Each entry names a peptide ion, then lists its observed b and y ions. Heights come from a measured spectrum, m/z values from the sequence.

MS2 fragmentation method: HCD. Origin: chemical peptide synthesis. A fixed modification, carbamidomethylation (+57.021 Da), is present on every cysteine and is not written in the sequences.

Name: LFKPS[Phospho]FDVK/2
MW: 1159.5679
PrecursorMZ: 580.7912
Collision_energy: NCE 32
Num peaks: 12
147.113 51 y1
246.181 100 y2
261.160 21 b2
361.208 4 y3
389.255 6 b3
450.715 25 y7^2+
508.277 12 y4
524.249 9 y8^2+
772.328 20 y6
900.423 19 y7
915.401 16 b7
1047.491 6 y8

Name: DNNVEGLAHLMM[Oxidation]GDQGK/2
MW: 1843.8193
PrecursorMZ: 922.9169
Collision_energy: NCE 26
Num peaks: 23
204.134 25 y2
230.077 50 b2
332.193 100 y3
344.120 75 b3
443.188 75 b4
504.241 25 y5
572.231 25 b5
637.305 25 y12^2+
651.277 25 y6
701.826 25 y13^2+
751.361 25 y14^2+
782.317 50 y7
808.382 25 y15^2+
865.403 100 y16^2+
895.401 50 y8
950.433 50 b9
1032.460 75 y9
1063.517 50 b10
1103.497 75 y10
1194.557 25 b11
1273.603 75 y12
1402.645 50 y13
1513.641 25 b14

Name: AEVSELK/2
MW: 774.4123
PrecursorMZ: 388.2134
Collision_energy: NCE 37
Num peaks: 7
147.113 71 y1
201.087 66 b2
260.197 100 y2
389.239 10 y3
476.271 64 y4
575.340 32 y5
704.383 5 y6

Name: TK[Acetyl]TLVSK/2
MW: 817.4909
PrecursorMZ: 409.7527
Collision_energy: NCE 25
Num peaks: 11
147.113 23 y1
234.145 31 y2
272.160 34 b2
333.213 14 y3
359.229 13 y6^2+
373.208 12 b3
446.297 10 y4
486.292 8 b4
547.345 100 y5
585.361 2 b5
717.451 18 y6

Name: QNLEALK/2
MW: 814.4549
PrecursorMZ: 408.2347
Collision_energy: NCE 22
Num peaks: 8
147.113 58 y1
243.109 11 b2
260.197 37 y2
287.184 11 y5^2+
331.234 100 y3
460.277 79 y4
573.361 58 y5
687.404 21 y6